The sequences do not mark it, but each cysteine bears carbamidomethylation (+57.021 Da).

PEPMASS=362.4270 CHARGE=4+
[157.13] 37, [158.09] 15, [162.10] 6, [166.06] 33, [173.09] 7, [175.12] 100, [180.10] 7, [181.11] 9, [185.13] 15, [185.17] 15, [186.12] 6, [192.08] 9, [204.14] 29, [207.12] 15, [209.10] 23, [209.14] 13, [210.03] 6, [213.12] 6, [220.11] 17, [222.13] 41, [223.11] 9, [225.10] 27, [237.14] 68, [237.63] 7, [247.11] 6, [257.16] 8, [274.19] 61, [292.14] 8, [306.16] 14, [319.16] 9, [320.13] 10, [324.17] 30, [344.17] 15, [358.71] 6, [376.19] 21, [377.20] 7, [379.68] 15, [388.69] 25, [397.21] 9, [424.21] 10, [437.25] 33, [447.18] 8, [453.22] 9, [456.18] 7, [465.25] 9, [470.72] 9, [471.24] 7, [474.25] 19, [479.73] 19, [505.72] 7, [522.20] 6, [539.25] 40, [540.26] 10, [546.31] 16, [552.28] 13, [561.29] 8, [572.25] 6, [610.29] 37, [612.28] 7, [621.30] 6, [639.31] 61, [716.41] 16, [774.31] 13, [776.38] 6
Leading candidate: VHSFEAHSDYVR
ID confidence: 0.99
Elemental formula: C64H91N19O20
Calculated mass: 1445.6688 Da
Precursor error: +7.0 ppm
Intensity explained: 50%
Bonds covered: 10 of 11
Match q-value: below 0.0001
Stretches of unproven order: V1-H2
Fragment assignments: y1-NH3+ 158.09, y1+ 175.12, int(AH) 209.10, a2+ 209.14, int(HS) 225.10, b2+ 237.14, y2-NH3+ 257.16, y2+ 274.19, b3-H2O+ 306.16, b3+ 324.17, y6-H2O++ 379.68, y6++ 388.69, y7++ 424.21, y3+ 437.25, b4-H2O+ 453.22, b4+ 471.24, y8-H2O++ 479.73, b9++ 505.72, y4+ 552.28, y5-H2O+ 621.30, y5+ 639.31, y6+ 776.38

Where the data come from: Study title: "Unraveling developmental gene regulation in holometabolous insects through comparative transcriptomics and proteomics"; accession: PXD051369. The sample material stems from Bombyx mori. The sample: material: whole animal; time: egg, freshly laid (white); stage: egg. Digestion was done with trypsin. Acquired on Orbitrap Exploris 480 with HCD.